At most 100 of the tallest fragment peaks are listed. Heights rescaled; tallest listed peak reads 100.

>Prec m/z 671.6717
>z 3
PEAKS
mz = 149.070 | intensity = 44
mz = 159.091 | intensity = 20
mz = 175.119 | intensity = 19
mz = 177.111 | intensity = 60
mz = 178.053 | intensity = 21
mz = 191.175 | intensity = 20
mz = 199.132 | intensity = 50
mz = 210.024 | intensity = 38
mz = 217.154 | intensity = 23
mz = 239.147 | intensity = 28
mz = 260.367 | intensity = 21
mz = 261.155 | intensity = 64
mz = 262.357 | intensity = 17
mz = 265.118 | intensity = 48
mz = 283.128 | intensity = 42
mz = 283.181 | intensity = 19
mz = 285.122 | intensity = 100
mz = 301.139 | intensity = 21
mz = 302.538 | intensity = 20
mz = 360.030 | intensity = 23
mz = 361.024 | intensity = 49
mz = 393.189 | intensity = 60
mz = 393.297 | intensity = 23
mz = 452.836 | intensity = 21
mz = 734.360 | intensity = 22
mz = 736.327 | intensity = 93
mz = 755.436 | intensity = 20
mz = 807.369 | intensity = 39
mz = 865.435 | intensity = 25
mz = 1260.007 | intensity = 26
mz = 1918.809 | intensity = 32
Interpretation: FLDFTQLIDLASEC(cam)VGGK
Match probability: 60%
Assigned peaks: 261.155 (b2), 734.360 (b6-18), 736.327 (y7), 807.369 (y8), 865.435 (b7)

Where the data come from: The sample was sourced from Mus musculus. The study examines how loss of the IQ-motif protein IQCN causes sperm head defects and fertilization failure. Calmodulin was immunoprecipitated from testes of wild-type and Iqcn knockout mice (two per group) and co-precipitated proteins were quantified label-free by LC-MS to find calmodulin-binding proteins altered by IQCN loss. Digestion enzyme: trypsin. Instrument for these spectra: Q Exactive HF. The software merged each recognised isotope cluster into one peak at charge 1.